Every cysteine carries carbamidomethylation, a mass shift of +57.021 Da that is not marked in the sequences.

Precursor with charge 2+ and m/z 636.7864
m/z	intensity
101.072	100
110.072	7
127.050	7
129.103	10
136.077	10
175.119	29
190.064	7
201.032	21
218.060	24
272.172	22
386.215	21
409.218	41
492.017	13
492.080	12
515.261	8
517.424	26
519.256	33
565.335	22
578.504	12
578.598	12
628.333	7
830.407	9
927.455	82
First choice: GCQPSDIENPR
How sure: 99%
Formula: C50H81N17O20S
Monoisotopic mass: 1271.5564 Da
Error: +1.4 ppm
Bonds covered: 7 of 10
Taxon: Mus musculus
Observed mass: 1271.558 Da
Residues whose order the peaks leave open: G1-C2, S5-I7
Identified fragments: 101.072 [imm(Q)], 175.119 [y1], 190.064 [a2], 218.060 [b2], 272.172 [y2], 386.215 [y3], 515.261 [y4], 519.256 [y9-18(2+)], 830.407 [y7], 927.455 [y8]

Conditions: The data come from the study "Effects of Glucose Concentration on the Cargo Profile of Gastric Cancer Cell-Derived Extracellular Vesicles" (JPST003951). The sample was sourced from Mus musculus. Sample details: strain: GAN-KP gastric cancer cells; material: extracellular vesicles from conditioned medium. Proteolysis was carried out with trypsin. These spectra were measured on Q Exactive.